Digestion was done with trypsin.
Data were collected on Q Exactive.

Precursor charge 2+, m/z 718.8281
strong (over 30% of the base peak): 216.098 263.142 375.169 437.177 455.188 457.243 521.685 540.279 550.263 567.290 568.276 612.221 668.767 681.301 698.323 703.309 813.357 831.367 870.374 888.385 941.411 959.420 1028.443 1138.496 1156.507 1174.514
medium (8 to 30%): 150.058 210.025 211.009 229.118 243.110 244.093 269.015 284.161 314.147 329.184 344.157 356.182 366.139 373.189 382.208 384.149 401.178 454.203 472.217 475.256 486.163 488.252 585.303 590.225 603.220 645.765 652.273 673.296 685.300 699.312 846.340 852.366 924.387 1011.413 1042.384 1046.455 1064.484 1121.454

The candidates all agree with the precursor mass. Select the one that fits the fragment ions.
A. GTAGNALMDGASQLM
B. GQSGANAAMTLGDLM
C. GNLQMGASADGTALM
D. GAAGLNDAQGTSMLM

GTAGNALMDGASQLM, option A.

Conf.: near certain, 99%
Fragment ions: 941.411 b11-18 | 888.385 b10 | 959.420 b11 | 870.374 b10-18 | 1174.514 b13 | 1028.443 b12-18 | 568.276 b7-17 | 1156.507 b13-18 | 455.188 b6-17 | 831.367 b9 | 263.142 y2 | 698.323 b8-18 | 567.290 b7-18 | 703.309 y7-18 | 216.098 internal-SQ | 813.357 b9-18 | 454.203 b6-18 | 852.366 y8 | 150.058 y1 | 384.149 b5-17 | 699.312 b8-17 | 329.184 internal-SQL | 585.303 b7 | 243.110 internal-AGN | 472.217 b6 | 1046.455 b12 | 401.178 b5 | 244.093 internal-DGA | 373.189 y3-18 | 344.157 internal-TAGN | 314.147 internal-AGNA